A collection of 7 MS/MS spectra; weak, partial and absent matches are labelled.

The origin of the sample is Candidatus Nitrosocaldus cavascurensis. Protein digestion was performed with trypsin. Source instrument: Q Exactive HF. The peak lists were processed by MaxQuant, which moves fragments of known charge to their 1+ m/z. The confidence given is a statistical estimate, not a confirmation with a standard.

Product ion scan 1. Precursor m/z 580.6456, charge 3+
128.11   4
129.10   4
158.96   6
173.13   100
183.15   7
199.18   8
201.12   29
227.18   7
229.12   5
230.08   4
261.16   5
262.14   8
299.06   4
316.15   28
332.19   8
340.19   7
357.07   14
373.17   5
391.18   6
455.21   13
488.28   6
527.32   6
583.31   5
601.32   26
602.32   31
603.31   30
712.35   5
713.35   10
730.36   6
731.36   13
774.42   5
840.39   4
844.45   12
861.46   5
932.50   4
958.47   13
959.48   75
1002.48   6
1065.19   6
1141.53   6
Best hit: LLATQPIDN[+0.9840]GIDGVAGGK
Confidence: moderate
Close rivals: LLATQPIDNGIDGVAGGK picked at isotope +1 [very weak]
Deamidation and a 13C precursor both add about 1 Da.
Labelled peaks under the best match:
128.11   4 ?
129.10   4 y1-H2O
158.96   6 ?
173.13   100 ?
183.15   7 ?
199.18   8 a2
201.12   29 ?
227.18   7 b2
229.12   5 ?
230.08   4 ?
261.16   5 y3
262.14   8 ?
299.06   4 ?
316.15   28 ?
332.19   8 y4
340.19   7 ?
357.07   14 ?
373.17   5 ?
391.18   6 ?
455.21   13 ?
488.28   6 y6
527.32   6 b5
583.31   5 ?
601.32   26 ?
602.32   31 ?
603.31   30 y7
712.35   5 ?
713.35   10 ?
730.36   6 ?
731.36   13 ?
774.42   5 ?
840.39   4 ?
844.45   12 ?
861.46   5 ?
932.50   4 ?
958.47   13 ?
959.48   75 ?
1002.48   6 ?
1065.19   6 ?
1141.53   6 ?

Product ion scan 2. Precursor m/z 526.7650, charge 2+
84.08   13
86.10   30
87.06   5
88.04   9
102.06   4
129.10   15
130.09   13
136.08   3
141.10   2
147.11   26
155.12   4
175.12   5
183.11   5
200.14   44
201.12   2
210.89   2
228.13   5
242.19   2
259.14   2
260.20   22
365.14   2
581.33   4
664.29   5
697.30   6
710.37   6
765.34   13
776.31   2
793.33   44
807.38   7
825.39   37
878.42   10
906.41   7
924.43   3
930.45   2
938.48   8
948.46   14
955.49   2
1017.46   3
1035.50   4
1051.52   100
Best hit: NIDEVAELK with a sodium ion in place of a proton (+21.982 Da) (unlocalised)
Confidence: strong
Labelled peaks:
84.08   13 immonium K-NH3
86.10   30 immonium L/I
87.06   5 a1
88.04   9 immonium D
102.06   4 immonium E
129.10   15 y1-H2O
130.09   13 y1-NH3
136.08   3 ?
141.10   2 ?
147.11   26 y1
155.12   4 ?
175.12   5 ?
183.11   5 ?
200.14   44 a2
201.12   2 ?
210.89   2 ?
228.13   5 b2
242.19   2 y2-H2O
259.14   2 ?
260.20   22 y2
365.14   2 ?
581.33   4 ?
664.29   5 b6
697.30   6 ?
710.37   6 y6
765.34   13 a7
776.31   2 b7-NH3
793.33   44 b7
807.38   7 y7-H2O
825.39   37 y7
878.42   10 a8
906.41   7 b8
924.43   3 ?
930.45   2 ?
938.48   8 y8
948.46   14 ?
955.49   2 ?
1017.46   3 ?
1035.50   4 ?
1051.52   100 ?

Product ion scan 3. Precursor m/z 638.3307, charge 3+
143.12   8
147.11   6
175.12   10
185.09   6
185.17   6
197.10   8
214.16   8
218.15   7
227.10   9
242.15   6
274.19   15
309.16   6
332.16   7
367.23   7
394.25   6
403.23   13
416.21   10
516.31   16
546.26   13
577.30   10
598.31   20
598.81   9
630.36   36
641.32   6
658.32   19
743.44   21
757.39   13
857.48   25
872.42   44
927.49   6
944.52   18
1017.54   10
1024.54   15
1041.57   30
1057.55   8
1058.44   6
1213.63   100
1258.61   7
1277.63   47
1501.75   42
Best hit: [+26.0157]-DGKPYAVDPSNLNIEVR
Confidence: moderate
Labelled peaks:
143.12   8 ?
147.11   6 ?
175.12   10 y1
185.09   6 int. PS
185.17   6 ?
197.10   8 ?
214.16   8 ?
218.15   7 ?
227.10   9 ?
242.15   6 ?
274.19   15 y2
309.16   6 b3-H2O
332.16   7 int. PYA
367.23   7 ?
394.25   6 ?
403.23   13 y3
416.21   10 ?
516.31   16 y4
546.26   13 int. PYAVD
577.30   10 ?
598.31   20 ?
598.81   9 ?
630.36   36 y5
641.32   6 ?
658.32   19 b6
743.44   21 y6
757.39   13 b7
857.48   25 y7
872.42   44 b8
927.49   6 y8-NH3
944.52   18 y8
1017.54   10 ?
1024.54   15 y9-NH3
1041.57   30 y9
1057.55   8 ?
1058.44   6 ?
1213.63   100 ?
1258.61   7 ?
1277.63   47 ?
1501.75   42 ?

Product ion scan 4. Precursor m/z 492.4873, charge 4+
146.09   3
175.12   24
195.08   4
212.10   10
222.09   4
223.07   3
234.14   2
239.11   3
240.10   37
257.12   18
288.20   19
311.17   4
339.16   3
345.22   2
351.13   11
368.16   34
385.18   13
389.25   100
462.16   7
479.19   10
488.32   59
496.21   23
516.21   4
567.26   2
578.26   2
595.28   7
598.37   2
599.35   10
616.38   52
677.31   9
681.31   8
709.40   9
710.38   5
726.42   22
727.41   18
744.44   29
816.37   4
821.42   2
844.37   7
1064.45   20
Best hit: RSDAHNYYGILNN[+0.9840]VDSK
Confidence: very weak
Close rivals: RSDAHNYYGILN[+0.9840]NVDSK [very weak]
The doubt is over which residue is modified.
Labelled peaks under the best match:
146.09   3 ?
175.12   24 ?
195.08   4 ?
212.10   10 ?
222.09   4 ?
223.07   3 ?
234.14   2 y2
239.11   3 ?
240.10   37 ?
257.12   18 ?
288.20   19 ?
311.17   4 ?
339.16   3 y6^2
345.22   2 ?
351.13   11 ?
368.16   34 ?
385.18   13 ?
389.25   100 ?
462.16   7 ?
479.19   10 ?
488.32   59 ?
496.21   23 ?
516.21   4 ?
567.26   2 b5
578.26   2 ?
595.28   7 ?
598.37   2 ?
599.35   10 ?
616.38   52 ?
677.31   9 y6
681.31   8 b6
709.40   9 ?
710.38   5 ?
726.42   22 ?
727.41   18 ?
744.44   29 ?
816.37   4 a7
821.42   2 ?
844.37   7 b7
1064.45   20 b9

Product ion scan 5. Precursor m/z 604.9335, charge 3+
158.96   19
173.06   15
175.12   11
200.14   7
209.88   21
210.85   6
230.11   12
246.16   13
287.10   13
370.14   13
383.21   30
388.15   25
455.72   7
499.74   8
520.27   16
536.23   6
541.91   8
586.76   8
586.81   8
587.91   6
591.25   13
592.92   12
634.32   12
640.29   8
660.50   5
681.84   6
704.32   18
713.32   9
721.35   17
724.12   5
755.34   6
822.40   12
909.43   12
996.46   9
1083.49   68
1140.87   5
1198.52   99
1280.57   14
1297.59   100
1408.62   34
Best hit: N[+0.9840]GNTQVDSSSTSNHHAR
Confidence: strong
Theoretical neutral mass: 1811.7783 Da
Backbone bonds with an ion: 15 of 16
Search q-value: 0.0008
Order not fixed by the main ion series: N1-G2
Labelled peaks:
158.96   19 ?
173.06   15 b2
175.12   11 y1
200.14   7 ?
209.88   21 ?
210.85   6 ?
230.11   12 int. TQ
246.16   13 y2
287.10   13 b3
370.14   13 b4-H2O
383.21   30 y3
388.15   25 b4
455.72   7 ?
499.74   8 ?
520.27   16 y4
536.23   6 ?
541.91   8 ?
586.76   8 ?
586.81   8 ?
587.91   6 ?
591.25   13 y11-NH3^2
592.92   12 ?
634.32   12 y5
640.29   8 y12-H2O^2
660.50   5 ?
681.84   6 ?
704.32   18 y6-NH3
713.32   9 y13^2
721.35   17 y6
724.12   5 ?
755.34   6 ?
822.40   12 y7
909.43   12 y8
996.46   9 y9
1083.49   68 y10
1140.87   5 ?
1198.52   99 y11
1280.57   14 y12-NH3
1297.59   100 y12
1408.62   34 y13-NH3

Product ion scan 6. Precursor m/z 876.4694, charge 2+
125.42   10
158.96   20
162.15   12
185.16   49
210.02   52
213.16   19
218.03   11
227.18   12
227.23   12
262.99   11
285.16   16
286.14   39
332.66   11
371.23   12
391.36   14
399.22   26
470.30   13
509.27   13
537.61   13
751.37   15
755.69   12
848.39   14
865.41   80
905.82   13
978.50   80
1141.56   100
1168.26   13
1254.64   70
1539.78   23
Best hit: LVN[+0.9840]GILYINGGQNFTK
Confidence: strong
Theoretical neutral mass: 1750.9254 Da
Backbone bonds with an ion: 7 of 15
Order not fixed by the main ion series: L1-V2, N3-I5, G10-Q12, N13-K16
Labelled peaks:
125.42   10 ?
158.96   20 ?
162.15   12 ?
185.16   49 a2
210.02   52 ?
213.16   19 b2
218.03   11 ?
227.18   12 int. IL
227.23   12 ?
262.99   11 ?
285.16   16 int. ING
286.14   39 int. N[+0.9840]GI
332.66   11 ?
371.23   12 ?
391.36   14 ?
399.22   26 int. N[+0.9840]GIL
470.30   13 ?
509.27   13 y4
537.61   13 ?
751.37   15 y7
755.69   12 ?
848.39   14 y8-NH3
865.41   80 y8
905.82   13 ?
978.50   80 y9
1141.56   100 y10
1168.26   13 ?
1254.64   70 y11
1539.78   23 y14

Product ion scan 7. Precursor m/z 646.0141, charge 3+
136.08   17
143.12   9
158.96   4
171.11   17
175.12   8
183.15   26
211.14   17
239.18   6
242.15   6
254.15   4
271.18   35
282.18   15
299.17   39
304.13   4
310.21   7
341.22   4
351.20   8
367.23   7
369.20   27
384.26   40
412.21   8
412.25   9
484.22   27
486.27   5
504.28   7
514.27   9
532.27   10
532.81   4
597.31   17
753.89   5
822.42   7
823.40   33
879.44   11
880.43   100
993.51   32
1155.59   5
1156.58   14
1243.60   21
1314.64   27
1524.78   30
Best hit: LGAGIPIASYIGPEIN[+0.9840]GHR
Confidence: very strong
Theoretical neutral mass: 1935.0214 Da
Backbone bonds with an ion: 14 of 18
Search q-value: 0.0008
Order not fixed by the main ion series: L1-G2, P6-I7, P13-E14, G17-H18
Labelled peaks:
136.08   17 immonium Y
143.12   9 a2
158.96   4 ?
171.11   17 b2
175.12   8 y1
183.15   26 int. IP-CO
211.14   17 int. IP
239.18   6 ?
242.15   6 b3
254.15   4 ?
271.18   35 a4
282.18   15 int. PIA
299.17   39 b4
304.13   4 ?
310.21   7 ?
341.22   4 ?
351.20   8 ?
367.23   7 ?
369.20   27 y3
384.26   40 a5
412.21   8 y7^2
412.25   9 b5
484.22   27 y4
486.27   5 ?
504.28   7 ?
514.27   9 ?
532.27   10 int. PIASY
532.81   4 ?
597.31   17 y5
753.89   5 y14-H2O^2
822.42   7 ?
823.40   33 y7
879.44   11 ?
880.43   100 y8
993.51   32 y9
1155.59   5 ?
1156.58   14 y10
1243.60   21 y11
1314.64   27 y12
1524.78   30 y14